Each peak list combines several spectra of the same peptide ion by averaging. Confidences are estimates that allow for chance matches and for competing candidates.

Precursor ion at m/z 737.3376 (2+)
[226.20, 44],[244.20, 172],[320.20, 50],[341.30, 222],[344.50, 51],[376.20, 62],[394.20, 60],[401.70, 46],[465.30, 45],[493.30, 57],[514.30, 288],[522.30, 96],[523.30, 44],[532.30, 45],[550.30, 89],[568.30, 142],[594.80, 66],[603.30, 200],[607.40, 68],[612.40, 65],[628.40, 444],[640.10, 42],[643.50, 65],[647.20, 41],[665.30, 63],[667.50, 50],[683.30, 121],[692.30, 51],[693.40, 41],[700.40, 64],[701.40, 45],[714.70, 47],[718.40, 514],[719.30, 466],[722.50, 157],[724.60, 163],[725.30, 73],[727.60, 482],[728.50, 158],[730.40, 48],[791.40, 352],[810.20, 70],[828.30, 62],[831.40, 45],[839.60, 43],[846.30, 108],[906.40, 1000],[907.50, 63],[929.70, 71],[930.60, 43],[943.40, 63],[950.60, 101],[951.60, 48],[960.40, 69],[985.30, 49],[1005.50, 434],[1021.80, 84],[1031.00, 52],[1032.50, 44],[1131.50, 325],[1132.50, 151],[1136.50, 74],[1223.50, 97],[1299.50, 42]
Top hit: YSSMVDYNPLER
Estimated probability: 99%
Modified residues: none
Monoisotopic mass: 1472.6606 Da
Backbone bonds with an ion: 8 of 11
From protein: Myocilin (Myoc, Q9R1J4)
Position in protein: 471-482
Taxon: Rattus norvegicus
Order not fixed by the main ion series: Y1-S2, P9-E11
Peak labels: 320.20: b3-18, 514.30: y4, 550.30: b5-18, 568.30: b5, 603.30: y10-18^2, 612.40: y10^2, 628.40: y5, 665.30: b6-18, 683.30: b6, 791.40: y6, 828.30: b7-18, 846.30: b7, 906.40: y7, 907.50: y7 iso1, 943.40: b8-17, 960.40: b8, 1005.50: y8, 1136.50: y9, 1223.50: y10, 1299.50: b11

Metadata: Taxonomy: Rattus norvegicus. Fragmentation mode: CID. MS2 resolution: low (0.5 m/z tolerance).